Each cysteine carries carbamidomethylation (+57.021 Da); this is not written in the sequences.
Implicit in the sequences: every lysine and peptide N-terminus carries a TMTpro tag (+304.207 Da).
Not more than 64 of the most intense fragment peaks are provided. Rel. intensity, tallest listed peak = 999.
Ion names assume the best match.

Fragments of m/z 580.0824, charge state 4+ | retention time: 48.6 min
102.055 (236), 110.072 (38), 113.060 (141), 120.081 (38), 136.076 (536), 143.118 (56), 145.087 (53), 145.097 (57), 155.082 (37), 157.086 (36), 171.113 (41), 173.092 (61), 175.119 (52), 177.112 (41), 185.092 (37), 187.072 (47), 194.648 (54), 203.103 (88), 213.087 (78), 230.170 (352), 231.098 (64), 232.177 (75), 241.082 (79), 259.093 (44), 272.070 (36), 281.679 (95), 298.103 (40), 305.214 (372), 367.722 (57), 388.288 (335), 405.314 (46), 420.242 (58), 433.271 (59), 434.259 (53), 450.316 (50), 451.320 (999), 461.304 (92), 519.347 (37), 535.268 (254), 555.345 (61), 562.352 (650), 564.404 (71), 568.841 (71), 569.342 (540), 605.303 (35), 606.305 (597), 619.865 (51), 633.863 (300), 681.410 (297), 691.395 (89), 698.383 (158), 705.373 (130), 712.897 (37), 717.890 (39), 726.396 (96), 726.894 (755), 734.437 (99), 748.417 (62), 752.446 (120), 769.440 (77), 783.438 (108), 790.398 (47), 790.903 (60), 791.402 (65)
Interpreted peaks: 451.32 is y_1 +K, 681.41 is y_3 +TE, 752.45 is y_4 +A, 433.27 is y_5++ +L, 420.24 is b_1 +D, 535.27 is b_2 +D, 606.31 is b_3 +A, 705.37 is b_4 +V, 569.34 is b_5++ +K, 633.86 is b_6++ +E, 698.38 is b_7++ +E, 726.89 is b_8++ +G, 783.44 is b_9++ +L, 562.35 is y_2-H2O, 281.68 is y_2-H2O++, 734.44 is y_4-H2O, 367.72 is y_4-H2O++, 717.89 is b_8-H2O++, 143.12 is internal AV-CO, 145.10 is internal AT-CO, 155.08 is internal AT-H2O, 171.11 is internal AV, 173.09 is internal AT, 187.07 is internal DA, 203.10 is internal TE-CO, 213.09 is internal TE-H2O, 231.10 is internal TE, 241.08 is internal EE-H2O, 259.09 is internal EE, 691.40 is internal KEE, 748.42 is internal KEEG, 102.06 is imm(E), 305.21 is intact tag
What it could be:
#1 DDAVKEEGLATEK	0.99
Modified residues: only the fixed ones | Share of listed intensity explained: 70% | Bond coverage: 11 of 12 | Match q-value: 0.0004 | Order not fixed by the main ion series: T11-E12

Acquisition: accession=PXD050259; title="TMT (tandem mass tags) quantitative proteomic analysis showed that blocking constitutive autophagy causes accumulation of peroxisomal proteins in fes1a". The sample under study is from Arabidopsis thaliana. Sample details: material: seedlings; medium: MS solid medium. Enzyme: trypsin. The instrument in this experiment was Q Exactive HF; ions were fragmented by HCD.